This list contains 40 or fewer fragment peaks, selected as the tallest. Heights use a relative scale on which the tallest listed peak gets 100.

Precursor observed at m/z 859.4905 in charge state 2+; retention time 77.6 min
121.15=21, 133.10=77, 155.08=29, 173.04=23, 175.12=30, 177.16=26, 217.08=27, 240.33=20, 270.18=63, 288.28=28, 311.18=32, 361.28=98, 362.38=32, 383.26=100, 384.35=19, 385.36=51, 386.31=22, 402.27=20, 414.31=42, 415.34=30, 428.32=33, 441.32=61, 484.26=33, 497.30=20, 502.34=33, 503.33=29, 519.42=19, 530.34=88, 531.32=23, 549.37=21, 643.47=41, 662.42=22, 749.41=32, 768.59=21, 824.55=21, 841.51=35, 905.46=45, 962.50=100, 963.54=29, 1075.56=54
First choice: [Carbamyl]-LIIFILGGVSLNEMR (confidence 0.90)
Calculated monoisotopic mass: 1716.9597 Da
Precursor error: +3.9 ppm
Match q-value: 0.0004
From protein: Syntaxin-binding protein 1 (Stxbp1, O08599)
Location: 537-551
Protein's organism: Mus musculus
Precursor neutral mass: 1716.966 Da
Stretches of unproven order: L1-I2, G8-V9, N12-M14
What each peak is:
121.15=21 unassigned, 133.10=77 unassigned, 155.08=29 unassigned, 173.04=23 unassigned, 175.12=30 y1+, 177.16=26 unassigned, 217.08=27 unassigned, 240.33=20 unassigned, 270.18=63 b2+, 288.28=28 unassigned, 311.18=32 unassigned, 361.28=98 unassigned, 362.38=32 unassigned, 383.26=100 b3+, 384.35=19 b3+ M+1, 385.36=51 unassigned, 386.31=22 unassigned, 402.27=20 unassigned, 414.31=42 unassigned, 415.34=30 unassigned, 428.32=33 unassigned, 441.32=61 unassigned, 484.26=33 unassigned, 497.30=20 unassigned, 502.34=33 a4+, 503.33=29 unassigned, 519.42=19 unassigned, 530.34=88 b4+, 531.32=23 b4+ M+1, 549.37=21 y4+, 643.47=41 b5+, 662.42=22 y5+, 749.41=32 y6+, 768.59=21 unassigned, 824.55=21 unassigned, 841.51=35 unassigned, 905.46=45 y8+, 962.50=100 y9+, 963.54=29 y9+ M+1, 1075.56=54 y10+

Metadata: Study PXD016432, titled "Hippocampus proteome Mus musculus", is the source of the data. The biological source of the sample is Mus musculus. Peptides were generated by digestion with trypsin. Mass spectrometer Orbitrap Fusion ETD, fragmentation HCD. MS2 resolution: low (0.5 m/z tolerance).